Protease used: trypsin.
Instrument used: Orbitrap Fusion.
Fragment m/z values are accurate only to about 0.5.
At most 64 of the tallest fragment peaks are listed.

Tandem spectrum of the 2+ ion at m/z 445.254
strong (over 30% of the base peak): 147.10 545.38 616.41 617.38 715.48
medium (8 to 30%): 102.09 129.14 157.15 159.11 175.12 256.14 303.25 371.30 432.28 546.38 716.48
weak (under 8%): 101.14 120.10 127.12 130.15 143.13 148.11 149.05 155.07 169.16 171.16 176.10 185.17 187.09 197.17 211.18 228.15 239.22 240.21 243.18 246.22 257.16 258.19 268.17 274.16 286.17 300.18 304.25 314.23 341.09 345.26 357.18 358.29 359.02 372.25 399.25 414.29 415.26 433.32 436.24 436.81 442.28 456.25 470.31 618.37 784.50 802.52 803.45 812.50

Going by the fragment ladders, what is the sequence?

With m/z 445.254 and charge 2+, the precursor has a neutral mass of 888.493 Da.

Take water plus a proton (19.018) as the start and read the y series from the C-terminus:
y? 303.25: +284.23 = a gap consistent with F + H, or H + M(+15.99), or K/Q + R
y? 432.28: +129.03 = E
y? 545.38: +113.10 = L/I
y? 616.41: +71.03 = A
y? 715.48: +99.07 = V
y? 802.52: +87.04 = S
Gap between the last y ion and the whole peptide (MH+): 86.98 = S

b ladder as read from the N-terminus, with a proton (1.007) as the base:
b2 175.12: +174.11 = a mass that would fit S + S
b3 274.16: +99.04 = V
b4 345.26: +71.10 = A

The steps fix SSVALE{284.23}, where a mass stands for residues that they leave open. Leu and Ile weigh the same, so both are written L.

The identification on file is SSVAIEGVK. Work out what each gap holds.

Gap 284.23 -> GVK (284.185)
Calculated mass 888.492 Da; observed 888.493 Da.

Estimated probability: 0.99
Annotated peaks: 129.14 y1-18, 147.10 a2 or y1, 157.15 b2-18, 175.12 b2, 228.15 y2-18, 256.14 b3-18, 274.16 b3, 286.17 y3-17, 303.25 y3, 345.26 b4, 414.29 y4-18, 432.28 y4, 433.32 y4 M+1, 436.24 precursor-18^2+, 545.38 y5, 546.38 y5 M+1, 616.41 y6, 617.38 y6 M+1, 715.48 y7, 716.48 y7 M+1, 784.50 y8-18, 802.52 y8, 803.45 y8 M+1